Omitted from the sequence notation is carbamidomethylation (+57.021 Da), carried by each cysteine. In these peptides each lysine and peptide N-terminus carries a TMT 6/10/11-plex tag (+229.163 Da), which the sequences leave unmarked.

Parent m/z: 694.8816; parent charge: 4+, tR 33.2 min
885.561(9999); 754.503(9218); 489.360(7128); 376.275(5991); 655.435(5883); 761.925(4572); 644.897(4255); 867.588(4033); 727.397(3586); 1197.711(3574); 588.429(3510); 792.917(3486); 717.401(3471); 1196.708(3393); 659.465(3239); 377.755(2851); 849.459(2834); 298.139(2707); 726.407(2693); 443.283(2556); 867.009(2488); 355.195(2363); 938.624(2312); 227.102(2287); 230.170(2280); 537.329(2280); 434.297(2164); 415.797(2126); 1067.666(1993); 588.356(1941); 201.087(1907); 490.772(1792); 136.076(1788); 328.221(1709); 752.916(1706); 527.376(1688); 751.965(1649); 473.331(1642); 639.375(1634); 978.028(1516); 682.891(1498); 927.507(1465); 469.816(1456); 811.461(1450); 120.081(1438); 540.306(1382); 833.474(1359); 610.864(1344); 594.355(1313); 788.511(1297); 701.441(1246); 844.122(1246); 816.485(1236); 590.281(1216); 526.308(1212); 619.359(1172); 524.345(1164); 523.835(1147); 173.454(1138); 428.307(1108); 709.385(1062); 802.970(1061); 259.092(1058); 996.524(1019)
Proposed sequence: NLHN[Deamidated]ITGVLMTDSDFVSAVKR (prob. 0.85)
Mods: deamidation on N4; Theoretical neutral mass: 2775.4995 Da; Precursor error: -0.8 ppm; Share of listed intensity explained: 16%; Backbone bonds with an ion: 9 of 20; Protein match: A-kinase anchor protein 4 (AKAP4, Q5JQC9); Residues the ladder does not order: N1-H3, T11-D12, S13-R21
Assignments:
imm F: 120.081
cleaved tag: 230.170
b4++: 355.195
b7++: 490.772
b8++: 540.306
b3+: 594.355
y9++: 619.359
b4+: 709.385
y11++: 727.397
y12++: 792.917
y13++: 849.459
y15++: 927.507
y16++: 978.028

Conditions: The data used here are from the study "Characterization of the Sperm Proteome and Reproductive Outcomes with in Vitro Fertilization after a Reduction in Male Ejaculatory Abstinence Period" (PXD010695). The analysed material came from Homo sapiens. Recorded for this sample: material: sperm from semen; clinical group: normal. The digestion used trypsin. Fragment spectra were generated by HCD and measured on Orbitrap Fusion.